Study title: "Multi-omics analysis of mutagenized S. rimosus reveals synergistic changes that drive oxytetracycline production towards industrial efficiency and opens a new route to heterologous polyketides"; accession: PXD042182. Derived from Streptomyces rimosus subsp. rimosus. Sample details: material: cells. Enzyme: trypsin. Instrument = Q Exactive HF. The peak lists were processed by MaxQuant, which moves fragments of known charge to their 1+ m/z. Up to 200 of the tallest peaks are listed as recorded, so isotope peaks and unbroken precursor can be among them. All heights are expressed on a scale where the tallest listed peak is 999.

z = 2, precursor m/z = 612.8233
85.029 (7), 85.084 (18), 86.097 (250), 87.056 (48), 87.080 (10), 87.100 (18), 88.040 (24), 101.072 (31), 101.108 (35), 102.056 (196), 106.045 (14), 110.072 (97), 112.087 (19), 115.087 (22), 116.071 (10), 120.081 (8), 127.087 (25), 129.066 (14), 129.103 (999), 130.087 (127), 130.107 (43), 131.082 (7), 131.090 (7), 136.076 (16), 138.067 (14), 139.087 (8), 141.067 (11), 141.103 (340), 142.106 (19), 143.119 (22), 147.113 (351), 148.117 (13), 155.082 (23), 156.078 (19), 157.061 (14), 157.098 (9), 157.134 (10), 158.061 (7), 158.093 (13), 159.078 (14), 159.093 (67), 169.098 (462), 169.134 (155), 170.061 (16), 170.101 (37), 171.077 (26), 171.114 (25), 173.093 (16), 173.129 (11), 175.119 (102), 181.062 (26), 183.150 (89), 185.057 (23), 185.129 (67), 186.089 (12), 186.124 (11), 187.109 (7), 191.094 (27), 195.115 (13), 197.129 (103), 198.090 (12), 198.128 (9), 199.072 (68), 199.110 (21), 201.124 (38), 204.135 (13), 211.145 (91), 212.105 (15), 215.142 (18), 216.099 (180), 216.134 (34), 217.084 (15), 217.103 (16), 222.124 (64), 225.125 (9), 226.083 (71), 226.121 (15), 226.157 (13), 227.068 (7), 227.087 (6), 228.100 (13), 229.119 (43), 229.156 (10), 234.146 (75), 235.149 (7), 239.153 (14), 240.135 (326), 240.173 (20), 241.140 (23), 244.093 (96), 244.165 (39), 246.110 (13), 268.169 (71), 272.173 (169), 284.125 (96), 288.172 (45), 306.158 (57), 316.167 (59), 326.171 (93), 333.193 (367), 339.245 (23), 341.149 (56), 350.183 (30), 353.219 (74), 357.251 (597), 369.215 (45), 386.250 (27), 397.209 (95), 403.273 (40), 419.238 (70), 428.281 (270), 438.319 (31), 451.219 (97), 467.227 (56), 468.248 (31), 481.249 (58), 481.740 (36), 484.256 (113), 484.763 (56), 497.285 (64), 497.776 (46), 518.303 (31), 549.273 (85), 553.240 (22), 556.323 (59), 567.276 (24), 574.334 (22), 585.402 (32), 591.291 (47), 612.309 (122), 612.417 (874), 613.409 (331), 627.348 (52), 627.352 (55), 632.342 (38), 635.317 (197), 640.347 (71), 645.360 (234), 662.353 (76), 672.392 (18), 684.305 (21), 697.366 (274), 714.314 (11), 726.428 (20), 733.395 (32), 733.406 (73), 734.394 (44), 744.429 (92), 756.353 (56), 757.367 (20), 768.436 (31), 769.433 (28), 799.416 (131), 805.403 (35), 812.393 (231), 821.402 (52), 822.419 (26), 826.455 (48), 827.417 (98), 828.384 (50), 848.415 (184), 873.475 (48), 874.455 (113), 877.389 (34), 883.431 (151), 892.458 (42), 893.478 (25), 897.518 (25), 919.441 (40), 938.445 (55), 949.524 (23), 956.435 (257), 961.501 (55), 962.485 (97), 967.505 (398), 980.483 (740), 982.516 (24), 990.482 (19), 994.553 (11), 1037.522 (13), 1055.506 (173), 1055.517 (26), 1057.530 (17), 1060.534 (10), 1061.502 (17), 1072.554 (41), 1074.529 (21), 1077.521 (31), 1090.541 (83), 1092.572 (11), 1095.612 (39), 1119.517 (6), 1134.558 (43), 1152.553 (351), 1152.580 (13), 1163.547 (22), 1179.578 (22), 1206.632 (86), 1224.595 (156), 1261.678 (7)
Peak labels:
m/z 147.113: y1 +K
m/z 333.193: y2 +W
m/z 549.273: y4 +TD
m/z 662.353: y5 +L
m/z 799.416: y6 +H
m/z 967.505: y8 +PA
m/z 484.256: y8++
m/z 1095.612: y9 +K
m/z 892.458: b8
m/z 129.103: y1-H2O
m/z 130.087: y1-NH3
m/z 316.167: y2-NH3
m/z 240.135: b2-H2O
m/z 874.455: b8-H2O
m/z 1060.534: b9-H2O
m/z 1061.502: b9-NH3
m/z 102.056: a1
m/z 306.158: internal PAH
m/z 467.227: internal HLTD
m/z 635.317: internal PAHLTD
m/z 86.097: Imm-L/I
m/z 88.040: Imm-D
m/z 101.108: Imm-K
m/z 110.072: Imm-H
m/z 159.093: Imm-W
m/z 87.100: Imm-L/I isotope
m/z 130.107: y1-H2O isotope
m/z 131.090: y1-NH3 isotope
m/z 148.117: y1 isotope
m/z 241.140: b2-H2O isotope
Peptide: EKPAHLTDWK, 99%
Mods: none | Molecular formula: C56H85N15O16 | Precursor mass error: +1.8 ppm | Explained intensity: 27% | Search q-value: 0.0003 | Species: Streptomyces rimosus | Observed mass: 1223.632 Da